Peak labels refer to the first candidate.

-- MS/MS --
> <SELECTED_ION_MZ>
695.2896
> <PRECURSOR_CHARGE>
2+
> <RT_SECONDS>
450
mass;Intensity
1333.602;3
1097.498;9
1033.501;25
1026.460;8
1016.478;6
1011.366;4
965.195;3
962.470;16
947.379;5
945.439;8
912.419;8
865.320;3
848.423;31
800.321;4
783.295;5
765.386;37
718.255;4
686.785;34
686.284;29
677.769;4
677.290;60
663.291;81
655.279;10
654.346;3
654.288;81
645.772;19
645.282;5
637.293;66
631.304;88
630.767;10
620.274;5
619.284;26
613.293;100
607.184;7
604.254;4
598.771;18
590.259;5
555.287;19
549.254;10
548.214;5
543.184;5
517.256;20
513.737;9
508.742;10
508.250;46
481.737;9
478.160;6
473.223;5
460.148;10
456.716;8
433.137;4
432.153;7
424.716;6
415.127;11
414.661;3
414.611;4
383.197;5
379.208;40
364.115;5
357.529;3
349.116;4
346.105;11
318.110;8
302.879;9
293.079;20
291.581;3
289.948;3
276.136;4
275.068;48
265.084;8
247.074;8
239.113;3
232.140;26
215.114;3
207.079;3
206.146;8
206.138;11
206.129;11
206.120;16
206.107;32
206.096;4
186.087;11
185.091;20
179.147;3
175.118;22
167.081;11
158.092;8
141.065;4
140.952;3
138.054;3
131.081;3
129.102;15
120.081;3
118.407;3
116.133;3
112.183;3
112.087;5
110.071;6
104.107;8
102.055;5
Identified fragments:
mz,ion
102.055,a1+
112.087,R-NH3 immonium
120.081,F immonium
158.092,y1-NH3+
175.118,y1+
215.114,y2-NH3+
232.140,y2+
265.084,a2+
275.068,b2-H2O+
293.079,b2+
346.105,b3-H2O+
349.116,internal-M(diox)AN
364.115,b3+
379.208,y3+
383.197,y6++
424.716,y7-CH4SO++
456.716,y7++
460.148,b4-H2O+
478.160,b4+
481.737,y8-CH4SO++
508.250,y4+
513.737,y8++
517.256,y9-CH4SO++
549.254,y9++
598.771,y10-CH4SO++
607.184,b5-H2O+
619.284,y5-H2O+
630.767,y10++
637.293,y5+
663.291,precursor-CH4SO++
686.284,precursor-H2O++
686.785,precursor-H2O++ isotope
765.386,y6+
848.423,y7-CH4SO+
912.419,y7+
947.379,b8-CH4SO+
962.470,y8-CH4SO+
1011.366,b8+
1026.460,y8+
1033.501,y9-CH4SO+
1097.498,y9+
Call: EM(diox)ANM(ox)KEEFGR [0.90]
Mods: dioxidation on M2 and oxidation on M5; Precursor mass error: -3.9 ppm; Intensity explained: 51%; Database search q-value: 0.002; From protein: Myosin-6 (Myh6, Q02566); Organism: Mus musculus; Precursor neutral mass: 1388.565 Da

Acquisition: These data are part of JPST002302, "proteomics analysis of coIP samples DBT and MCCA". The sample originates from Mus musculus. Co-immunoprecipitation proteomics from mouse hearts to examine interaction partners of BCKDH complex component DBT and of MCCA in wild type versus mitolnc-deficient mice. Specific antibody pull-downs are compared with IgG control pull-downs, with three biological replicates per group, each analysed as several runs. The sample: genotype: wild type; treatment: anti-MCCA antibody pull-down. Digestion enzyme: trypsin. Fragmentation: HCD; instrument: Q Exactive.